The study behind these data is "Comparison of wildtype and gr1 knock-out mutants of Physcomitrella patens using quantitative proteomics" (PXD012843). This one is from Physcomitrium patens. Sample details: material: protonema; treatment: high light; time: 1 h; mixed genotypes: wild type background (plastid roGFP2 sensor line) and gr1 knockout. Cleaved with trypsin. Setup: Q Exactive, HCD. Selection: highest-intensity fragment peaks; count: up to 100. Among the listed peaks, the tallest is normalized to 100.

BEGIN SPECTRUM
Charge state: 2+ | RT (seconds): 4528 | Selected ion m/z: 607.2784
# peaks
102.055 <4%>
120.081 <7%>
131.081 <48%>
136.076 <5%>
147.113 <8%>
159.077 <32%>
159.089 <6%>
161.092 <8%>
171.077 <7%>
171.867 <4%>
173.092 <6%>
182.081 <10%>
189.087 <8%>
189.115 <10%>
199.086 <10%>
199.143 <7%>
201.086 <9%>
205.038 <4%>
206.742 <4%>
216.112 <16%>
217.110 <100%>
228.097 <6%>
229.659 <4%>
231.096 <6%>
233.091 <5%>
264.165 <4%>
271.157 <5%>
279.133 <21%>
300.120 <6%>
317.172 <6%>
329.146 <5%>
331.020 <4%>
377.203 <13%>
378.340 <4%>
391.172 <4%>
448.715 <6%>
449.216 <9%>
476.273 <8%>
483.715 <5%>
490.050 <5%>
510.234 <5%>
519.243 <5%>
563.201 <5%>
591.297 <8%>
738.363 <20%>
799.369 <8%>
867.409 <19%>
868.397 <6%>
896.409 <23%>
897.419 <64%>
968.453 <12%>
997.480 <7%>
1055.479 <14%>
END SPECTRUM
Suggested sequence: SASTEFDVTEK
Match probability: 90%
Close rivals: none found
Modifications: none
Theoretical neutral mass: 1212.5510 Da
Error: -7.2 ppm
Matched intensity: 33%
Bonds covered: 8 of 10
Cleavage: one end was not made by the enzyme
Order taken from the database: S1-A2, T9-E10
Ions assigned: 102.055 [imm(E)], 120.081 [imm(F)], 131.081 [a2], 147.113 [y1], 159.077 [b2], 228.097 [b3-H2O], 329.146 [b4-H2O], 377.203 [y3], 476.273 [y4], 519.243 [y9-H2O 2+], 591.297 [y5], 738.363 [y6], 867.409 [y7], 968.453 [y8], 1055.479 [y9]